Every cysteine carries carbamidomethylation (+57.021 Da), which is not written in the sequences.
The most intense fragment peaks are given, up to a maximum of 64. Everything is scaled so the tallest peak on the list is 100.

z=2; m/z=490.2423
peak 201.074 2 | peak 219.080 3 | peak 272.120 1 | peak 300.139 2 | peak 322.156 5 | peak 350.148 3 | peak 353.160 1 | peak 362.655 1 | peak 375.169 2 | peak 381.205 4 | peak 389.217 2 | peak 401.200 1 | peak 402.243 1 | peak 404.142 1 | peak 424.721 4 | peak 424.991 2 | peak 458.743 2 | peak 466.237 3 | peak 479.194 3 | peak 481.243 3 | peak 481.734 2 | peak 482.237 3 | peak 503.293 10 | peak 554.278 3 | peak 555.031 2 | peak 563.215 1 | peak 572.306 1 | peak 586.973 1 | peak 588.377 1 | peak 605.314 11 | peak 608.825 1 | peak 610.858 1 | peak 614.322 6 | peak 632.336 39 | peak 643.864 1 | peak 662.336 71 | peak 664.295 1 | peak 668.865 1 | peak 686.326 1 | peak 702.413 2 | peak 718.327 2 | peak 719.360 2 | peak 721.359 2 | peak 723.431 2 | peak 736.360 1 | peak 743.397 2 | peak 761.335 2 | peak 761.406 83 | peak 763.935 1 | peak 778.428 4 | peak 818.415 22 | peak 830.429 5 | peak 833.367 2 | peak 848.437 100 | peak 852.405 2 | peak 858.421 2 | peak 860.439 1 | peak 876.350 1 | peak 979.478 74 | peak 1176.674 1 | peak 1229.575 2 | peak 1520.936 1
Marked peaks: none made
Candidate sequences: no peptide assigned
Precursor neutral mass: 978.470 Da

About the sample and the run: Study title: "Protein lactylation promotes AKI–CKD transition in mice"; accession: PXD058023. The sample was prepared from Mus musculus. Conditions of this sample: material: kidney. Enzymatic digestion was performed using trypsin. Recorded on timsTOF Pro. Where isotope peaks gave a fragment's charge, it was converted to its singly charged m/z.